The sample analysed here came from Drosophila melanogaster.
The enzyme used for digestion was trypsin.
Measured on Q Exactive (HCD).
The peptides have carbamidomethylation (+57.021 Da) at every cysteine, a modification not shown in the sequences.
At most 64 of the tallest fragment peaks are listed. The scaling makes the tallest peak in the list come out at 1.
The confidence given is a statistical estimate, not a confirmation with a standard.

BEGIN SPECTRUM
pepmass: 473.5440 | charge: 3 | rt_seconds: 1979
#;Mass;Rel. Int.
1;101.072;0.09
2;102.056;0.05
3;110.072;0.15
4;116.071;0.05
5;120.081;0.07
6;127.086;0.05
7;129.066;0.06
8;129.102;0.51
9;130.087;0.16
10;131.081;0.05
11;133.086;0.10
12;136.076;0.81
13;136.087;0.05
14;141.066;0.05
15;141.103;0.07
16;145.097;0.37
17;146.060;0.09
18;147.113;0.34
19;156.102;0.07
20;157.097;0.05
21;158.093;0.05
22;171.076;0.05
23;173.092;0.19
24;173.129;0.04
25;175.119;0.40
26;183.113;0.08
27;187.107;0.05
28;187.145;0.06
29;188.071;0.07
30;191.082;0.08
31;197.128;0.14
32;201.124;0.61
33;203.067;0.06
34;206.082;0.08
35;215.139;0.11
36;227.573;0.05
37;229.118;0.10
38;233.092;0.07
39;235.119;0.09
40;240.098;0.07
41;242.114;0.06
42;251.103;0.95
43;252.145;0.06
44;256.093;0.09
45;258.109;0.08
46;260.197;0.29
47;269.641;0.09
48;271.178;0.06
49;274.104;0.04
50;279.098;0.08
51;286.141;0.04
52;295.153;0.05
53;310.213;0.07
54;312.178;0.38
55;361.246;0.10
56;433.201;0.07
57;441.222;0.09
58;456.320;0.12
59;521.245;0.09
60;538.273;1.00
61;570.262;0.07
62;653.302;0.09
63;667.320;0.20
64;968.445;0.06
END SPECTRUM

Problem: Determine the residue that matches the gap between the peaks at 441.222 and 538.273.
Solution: For a gap of 97.051, the match is proline (P), with residue mass 97.053.

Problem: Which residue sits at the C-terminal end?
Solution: Arginine (R).

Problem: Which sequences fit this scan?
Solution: DYTASDLDPEHR
Probability correct: 99%

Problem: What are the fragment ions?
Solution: 102.056 -> imm E, 110.072 -> imm H, 136.076 -> imm Y, 145.097 -> int. TA-CO, 158.093 -> y1-NH3+, 173.092 -> int. TA, 175.119 -> y1+, 201.124 -> int. DL-CO, 203.067 -> int. SD, 229.118 -> int. DL, 251.103 -> a2+, 256.093 -> int. ASD-H2O, 269.641 -> y4++, 274.104 -> int. ASD, 279.098 -> b2+, 295.153 -> y2-NH3+, 312.178 -> y2+, 441.222 -> y3+, 521.245 -> y4-NH3+, 538.273 -> y4+, 653.302 -> y5+, 968.445 -> y8+